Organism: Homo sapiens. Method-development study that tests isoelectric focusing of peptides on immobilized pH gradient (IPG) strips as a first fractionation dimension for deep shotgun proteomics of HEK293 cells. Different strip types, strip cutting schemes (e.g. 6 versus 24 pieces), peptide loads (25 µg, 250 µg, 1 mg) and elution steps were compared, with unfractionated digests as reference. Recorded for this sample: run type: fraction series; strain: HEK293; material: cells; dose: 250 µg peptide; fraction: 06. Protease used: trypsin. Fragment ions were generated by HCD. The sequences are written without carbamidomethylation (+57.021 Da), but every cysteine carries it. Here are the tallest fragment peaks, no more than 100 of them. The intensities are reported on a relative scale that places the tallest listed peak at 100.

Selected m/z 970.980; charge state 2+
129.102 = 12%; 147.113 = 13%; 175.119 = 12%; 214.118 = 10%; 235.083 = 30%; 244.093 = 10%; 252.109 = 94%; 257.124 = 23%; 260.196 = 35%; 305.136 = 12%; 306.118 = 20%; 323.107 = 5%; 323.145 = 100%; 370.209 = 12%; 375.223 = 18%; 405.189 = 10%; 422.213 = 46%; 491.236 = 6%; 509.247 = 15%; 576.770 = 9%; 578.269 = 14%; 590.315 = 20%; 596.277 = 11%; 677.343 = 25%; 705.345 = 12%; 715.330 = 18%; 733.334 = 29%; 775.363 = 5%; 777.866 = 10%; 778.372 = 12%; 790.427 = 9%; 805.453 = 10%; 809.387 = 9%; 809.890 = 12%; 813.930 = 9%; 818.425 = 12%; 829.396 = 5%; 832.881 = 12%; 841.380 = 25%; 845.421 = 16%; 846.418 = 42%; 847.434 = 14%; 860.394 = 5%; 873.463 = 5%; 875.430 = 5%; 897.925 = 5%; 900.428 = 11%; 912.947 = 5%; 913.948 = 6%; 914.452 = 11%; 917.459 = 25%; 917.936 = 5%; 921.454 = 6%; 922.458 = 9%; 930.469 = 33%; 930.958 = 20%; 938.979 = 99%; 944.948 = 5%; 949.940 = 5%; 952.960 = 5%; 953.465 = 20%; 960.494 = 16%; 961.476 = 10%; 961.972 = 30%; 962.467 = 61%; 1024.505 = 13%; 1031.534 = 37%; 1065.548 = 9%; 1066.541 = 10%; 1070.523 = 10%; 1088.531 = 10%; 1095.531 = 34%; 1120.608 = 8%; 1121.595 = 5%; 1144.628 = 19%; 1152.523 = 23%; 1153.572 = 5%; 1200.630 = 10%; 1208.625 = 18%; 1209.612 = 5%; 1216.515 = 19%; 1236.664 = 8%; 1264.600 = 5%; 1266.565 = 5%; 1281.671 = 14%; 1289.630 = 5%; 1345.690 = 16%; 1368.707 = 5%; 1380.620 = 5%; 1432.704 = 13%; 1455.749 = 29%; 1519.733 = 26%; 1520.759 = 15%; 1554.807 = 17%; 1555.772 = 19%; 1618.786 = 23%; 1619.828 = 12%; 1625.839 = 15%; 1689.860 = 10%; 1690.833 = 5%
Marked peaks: 129.102 -> y1-H2O, 147.113 -> y1, 235.083 -> b2-NH3, 244.093 -> internal QD, 252.109 -> b2, 260.196 -> y2, 305.136 -> b3-H2O, 306.118 -> b3-NH3, 323.145 -> b3, 375.223 -> y3, 405.189 -> b4-NH3, 422.213 -> b4, 491.236 -> b5-H2O, 509.247 -> b5, 578.269 -> b6-H2O, 590.315 -> y5, 596.277 -> b6, 677.343 -> y6, 705.345 -> a7, 715.330 -> b7-H2O, 733.334 -> b7, 775.363 -> b15-NH3^2+, 790.427 -> y7, 818.425 -> a8, 829.396 -> b8-NH3, 841.380 -> b16^2+, 845.421 -> y16^2+, 846.418 -> b8, 873.463 -> y8-CH4SO, 897.925 -> b17^2+, 900.428 -> b9-NH3, 913.948 -> y17^2+, 914.452 -> y17^2+ iso1, 917.459 -> b9, 938.979 -> parent-CH4SO^2+, 960.494 -> y9-CH4SO, 961.972 -> parent-H2O^2+, 962.467 -> parent-NH3^2+, 1024.505 -> y9, 1031.534 -> y10-CH4SO, 1095.531 -> y10, 1208.625 -> y11, 1264.600 -> b12, 1281.671 -> y12-CH4SO, 1345.690 -> y12, 1368.707 -> y13-CH4SO, 1432.704 -> y13, 1455.749 -> y14-CH4SO, 1519.733 -> y14, 1554.807 -> y15-CH4SO, 1618.786 -> y15, 1625.839 -> y16-CH4SO, 1689.860 -> y16
Ranked matches:
  NHAVSSHIASM[Oxidation]LSSQDLK (prob. 90%)
Monoisotopic mass: 1939.9422 Da
Matched intensity: 71%
Protein: E3 ubiquitin-protein ligase TRIP12 (TRIP12, Q14669)
Organism: Homo sapiens
Precursor neutral mass: 1939.945 Da
Order not fixed by the main ion series: S10-M11, S14-Q15